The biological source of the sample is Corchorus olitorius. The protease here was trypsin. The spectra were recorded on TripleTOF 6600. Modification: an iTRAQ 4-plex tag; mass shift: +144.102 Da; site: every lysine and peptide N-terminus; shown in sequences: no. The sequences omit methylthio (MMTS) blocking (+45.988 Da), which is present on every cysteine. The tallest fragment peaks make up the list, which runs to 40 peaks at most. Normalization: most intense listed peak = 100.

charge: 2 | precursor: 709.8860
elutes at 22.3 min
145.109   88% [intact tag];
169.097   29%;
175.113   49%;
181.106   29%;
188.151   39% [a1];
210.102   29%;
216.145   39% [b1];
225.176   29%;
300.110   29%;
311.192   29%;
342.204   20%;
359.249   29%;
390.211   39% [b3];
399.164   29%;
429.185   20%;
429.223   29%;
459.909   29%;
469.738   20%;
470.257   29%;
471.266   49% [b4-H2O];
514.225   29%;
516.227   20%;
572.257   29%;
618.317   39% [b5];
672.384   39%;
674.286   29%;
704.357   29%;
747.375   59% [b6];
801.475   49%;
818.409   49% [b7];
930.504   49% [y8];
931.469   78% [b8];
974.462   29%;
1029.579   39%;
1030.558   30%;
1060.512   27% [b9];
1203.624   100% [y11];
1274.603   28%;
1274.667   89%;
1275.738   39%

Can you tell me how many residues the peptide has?
Length: 12 residues.

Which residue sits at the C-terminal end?
It is arginine (R).

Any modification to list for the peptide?
No, none.

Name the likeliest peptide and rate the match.
ASSVEEALEIAR
Conf.: very strong, 99%

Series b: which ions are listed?
b1, b3, b5, b6, b7, b8 and b9.

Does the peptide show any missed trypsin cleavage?
The peptide contains none.